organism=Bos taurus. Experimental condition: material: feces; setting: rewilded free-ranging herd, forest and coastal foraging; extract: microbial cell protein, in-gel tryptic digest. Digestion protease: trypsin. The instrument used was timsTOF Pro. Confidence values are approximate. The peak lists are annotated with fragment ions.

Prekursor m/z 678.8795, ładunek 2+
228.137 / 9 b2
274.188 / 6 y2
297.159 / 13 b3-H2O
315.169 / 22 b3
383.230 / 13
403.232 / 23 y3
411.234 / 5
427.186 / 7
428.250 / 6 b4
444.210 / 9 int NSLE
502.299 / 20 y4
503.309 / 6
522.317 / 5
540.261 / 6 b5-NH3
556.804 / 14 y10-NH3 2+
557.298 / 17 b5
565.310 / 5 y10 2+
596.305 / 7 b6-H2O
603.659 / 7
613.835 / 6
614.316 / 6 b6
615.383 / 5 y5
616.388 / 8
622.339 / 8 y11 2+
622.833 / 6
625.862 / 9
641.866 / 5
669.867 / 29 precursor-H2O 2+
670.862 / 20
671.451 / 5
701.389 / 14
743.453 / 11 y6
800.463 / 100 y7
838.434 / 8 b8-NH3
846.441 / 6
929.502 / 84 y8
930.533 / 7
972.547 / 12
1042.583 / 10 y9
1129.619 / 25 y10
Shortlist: {"LNSLEGQLVQ[Deamidated]VR": "high"}
Modifications: deamidation on Q10
Elemental formula: C58H101N17O20
Error: +2.6 ppm
Cleavages seen: 10 of 11
Species: Bos taurus
Neutral mass: 1355.744 Da
Order taken from the database: V11-R12